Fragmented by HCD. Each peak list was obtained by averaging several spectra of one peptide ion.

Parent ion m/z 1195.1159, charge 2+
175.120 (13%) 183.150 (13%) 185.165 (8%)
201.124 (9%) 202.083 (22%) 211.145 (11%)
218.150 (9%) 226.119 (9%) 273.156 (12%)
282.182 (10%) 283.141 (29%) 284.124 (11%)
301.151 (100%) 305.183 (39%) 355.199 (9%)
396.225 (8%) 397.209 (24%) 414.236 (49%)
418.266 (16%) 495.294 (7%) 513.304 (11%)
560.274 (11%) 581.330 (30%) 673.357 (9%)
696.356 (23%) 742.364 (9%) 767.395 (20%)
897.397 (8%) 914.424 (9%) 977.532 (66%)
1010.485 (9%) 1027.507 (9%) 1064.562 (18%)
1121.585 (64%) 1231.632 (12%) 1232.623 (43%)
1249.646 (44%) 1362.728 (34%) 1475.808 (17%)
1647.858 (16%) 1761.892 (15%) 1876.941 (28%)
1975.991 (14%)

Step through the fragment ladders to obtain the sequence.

Precursor m/z 1195.1159 at 2+ works out to 2388.217 Da neutral mass.

Take water plus a proton (19.018) as the start and read the y series from the C-terminus:
y2 218.150: +199.132 = perhaps A + K (order unknown)
y3 305.183: +87.033 = S
y4 418.266: +113.083 = L/I
y5 581.330: +163.064 = Y
y6 696.356: +115.026 = D
y7 767.395: +71.039 = A
y9 977.532: +210.137 = perhaps L/I + P (order unknown)
y10 1064.562: +87.030 = S
y11 1121.585: +57.023 = G
y12 1249.646: +128.061 = Q
y13 1362.728: +113.082 = L/I
y14 1475.808: +113.080 = L/I
y16 1647.858: +172.050 = perhaps D + G (order unknown)
y17 1761.892: +114.034 = N
y19 1975.991: +214.099 = perhaps D + V (order unknown)
From the final y ion to the whole peptide (MH+): 413.23 = an unassigned stretch

b ladder (N-terminus first), start = proton (1.007):
b2 202.083: +201.076 = perhaps N + S (order unknown)
b3 301.151: +99.068 = V
b4 414.236: +113.085 = L/I
b5 513.304: +99.068 = V
b? 914.424: +401.120 = an unassigned stretch
b? 1027.507: +113.083 = L/I

b 513.304 plus y 1761.892 differs from the neutral mass plus two protons by 115.04 = D

Together the steps give {201.076}VLVDN{172.050}LLQGS{210.137}ADYLS{199.132}, with each open stretch written as its mass. I and L are not distinguished.

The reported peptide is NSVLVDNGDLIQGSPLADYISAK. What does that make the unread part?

201.076 = NS (calculated 201.075)
172.050 = GD (calculated 172.048)
210.137 = PL (calculated 210.137)
199.132 = AK (calculated 199.132)
The peptide's calculated mass is 2388.217 Da.

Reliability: very high
Marked peaks:
| m/z | ion |
|---|---|
| 301.151 | b3 |
| 977.532 | y9 |
| 1121.585 | y11 |
| 414.236 | b4 |
| 1249.646 | y12 |
| 1232.623 | y12-17 |
| 305.183 | y3 |
| 1362.728 | y13 |
| 581.330 | y5 |
| 283.141 | b3-18 |
| 1876.941 | y18 |
| 397.209 | b4-17 |
| 696.356 | y6 |
| 202.083 | b2 |
| 767.395 | y7 |
| 1064.562 | y10 |
| 1475.808 | y14 |
| 1647.858 | y16 |
| 418.266 | y4 |
| 1761.892 | y17 |
| 1975.991 | y19 |
| 183.150 | int(PL-28) |
| 1231.632 | y12-18 |
| 273.156 | a3 |
| 284.124 | b3-17 |
| 211.145 | int(PL) |
| 513.304 | b5 |
| 560.274 | int(PLADY) |
| 282.182 | int(PLA) |
| 914.424 | b9 |
| 1010.485 | b10-17 |
| 218.150 | y2 |
| 1027.507 | b10 |
| 201.124 | y2-17 |
| 355.199 | int(GSPL) |
| 673.357 | y13-17(2+) |
| 897.397 | b9-17 |
| 396.225 | b4-18 |
| 495.294 | b5-18 |